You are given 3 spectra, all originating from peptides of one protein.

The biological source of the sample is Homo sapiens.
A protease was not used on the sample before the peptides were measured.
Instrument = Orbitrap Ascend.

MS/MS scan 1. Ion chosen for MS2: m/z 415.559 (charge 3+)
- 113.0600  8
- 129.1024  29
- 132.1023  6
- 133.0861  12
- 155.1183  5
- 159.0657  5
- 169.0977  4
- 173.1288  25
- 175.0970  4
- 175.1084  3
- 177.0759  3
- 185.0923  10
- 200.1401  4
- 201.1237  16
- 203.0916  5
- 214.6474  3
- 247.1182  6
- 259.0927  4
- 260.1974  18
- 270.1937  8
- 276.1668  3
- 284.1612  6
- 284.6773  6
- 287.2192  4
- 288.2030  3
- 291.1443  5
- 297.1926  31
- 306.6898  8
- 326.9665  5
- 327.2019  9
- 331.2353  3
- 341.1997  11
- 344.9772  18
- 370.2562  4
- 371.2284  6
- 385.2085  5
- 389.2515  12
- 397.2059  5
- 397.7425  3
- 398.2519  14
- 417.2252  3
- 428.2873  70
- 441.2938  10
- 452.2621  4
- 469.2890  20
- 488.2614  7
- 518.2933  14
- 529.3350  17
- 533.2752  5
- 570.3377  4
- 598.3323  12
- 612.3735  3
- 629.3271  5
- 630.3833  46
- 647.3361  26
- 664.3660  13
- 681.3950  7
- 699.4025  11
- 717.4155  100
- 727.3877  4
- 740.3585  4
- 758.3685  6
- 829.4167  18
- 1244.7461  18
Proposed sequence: RLQAEEETRL (0.99)
Annotation:
132.10  y1
288.20  y2
389.25  y3
518.29  y4
647.34  y5
270.19  b2
398.25  b3
469.29  b4
598.33  b5
629.33  y5-H2O
758.37  y6-H2O
452.26  b4-NH3
370.26  a3
441.29  a4
570.34  a5

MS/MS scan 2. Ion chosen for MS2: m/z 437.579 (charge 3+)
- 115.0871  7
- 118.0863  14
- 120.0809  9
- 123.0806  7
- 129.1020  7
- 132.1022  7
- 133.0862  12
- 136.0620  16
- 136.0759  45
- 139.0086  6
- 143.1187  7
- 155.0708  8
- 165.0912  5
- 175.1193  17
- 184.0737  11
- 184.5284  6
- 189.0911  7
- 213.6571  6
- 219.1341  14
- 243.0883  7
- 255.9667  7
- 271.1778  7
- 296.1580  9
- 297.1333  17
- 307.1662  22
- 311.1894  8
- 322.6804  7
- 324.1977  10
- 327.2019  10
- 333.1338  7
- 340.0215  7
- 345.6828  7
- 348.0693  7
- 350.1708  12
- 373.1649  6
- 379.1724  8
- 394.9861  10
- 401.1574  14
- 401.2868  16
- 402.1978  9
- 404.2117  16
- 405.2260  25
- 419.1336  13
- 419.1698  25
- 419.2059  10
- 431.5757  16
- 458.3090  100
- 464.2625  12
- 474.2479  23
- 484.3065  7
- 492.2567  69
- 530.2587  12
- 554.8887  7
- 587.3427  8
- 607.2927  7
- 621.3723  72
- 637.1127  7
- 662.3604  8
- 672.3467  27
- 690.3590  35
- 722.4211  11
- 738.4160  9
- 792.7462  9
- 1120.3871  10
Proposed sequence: RTFSPTYGLLR (0.99)
Annotation:
175.12  y1
401.29  y3
458.31  y4
621.37  y5
311.19  y5²⁺
722.42  y6
405.23  b3
492.26  b4
690.36  b6
345.68  b6²⁺
271.18  y2-NH3
474.25  b4-H2O
672.35  b6-H2O
464.26  a4
662.36  a6
431.58  precursor-H2O³⁺
120.08  imm. F
136.08  imm. Y

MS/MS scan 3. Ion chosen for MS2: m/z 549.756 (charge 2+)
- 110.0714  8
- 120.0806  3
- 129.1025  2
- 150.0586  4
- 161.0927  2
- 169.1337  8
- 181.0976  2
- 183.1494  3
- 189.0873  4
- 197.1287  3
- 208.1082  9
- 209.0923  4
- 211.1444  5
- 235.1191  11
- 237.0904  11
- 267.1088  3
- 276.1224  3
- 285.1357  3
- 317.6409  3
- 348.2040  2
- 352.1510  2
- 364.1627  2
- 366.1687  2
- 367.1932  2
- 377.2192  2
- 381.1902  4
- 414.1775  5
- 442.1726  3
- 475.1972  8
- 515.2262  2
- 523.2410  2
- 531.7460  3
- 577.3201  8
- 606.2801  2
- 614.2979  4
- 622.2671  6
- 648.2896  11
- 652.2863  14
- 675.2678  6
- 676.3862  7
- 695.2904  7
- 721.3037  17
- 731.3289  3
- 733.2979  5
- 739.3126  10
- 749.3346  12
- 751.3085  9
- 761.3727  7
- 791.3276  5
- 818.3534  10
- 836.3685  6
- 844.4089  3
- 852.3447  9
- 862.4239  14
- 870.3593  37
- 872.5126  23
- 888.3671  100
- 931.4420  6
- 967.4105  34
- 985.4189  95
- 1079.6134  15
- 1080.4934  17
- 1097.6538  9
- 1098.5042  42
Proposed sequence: IPHEFHTSM (0.99)
Annotation:
150.06  y1
237.09  y2
475.20  y4
622.27  y5
751.31  y6
888.37  y7
985.42  y8
211.14  b2
348.20  b3
761.37  b6
381.19  b6²⁺
862.42  b7
733.30  y6-H2O
870.36  y7-H2O
967.41  y8-H2O
844.41  b7-H2O
931.44  b8-H2O
183.15  a2
1098.50  precursor
161.09  int TS-CO
189.09  int TS
235.12  int PH
267.11  int HE
285.14  int FH
364.16  int PHE
414.18  int HEF
515.23  int EFHT
648.29  int PHEFH
749.33  int PHEFHT
110.07  imm. H
120.08  imm. F

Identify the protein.
Synemin (SYNM, O15061).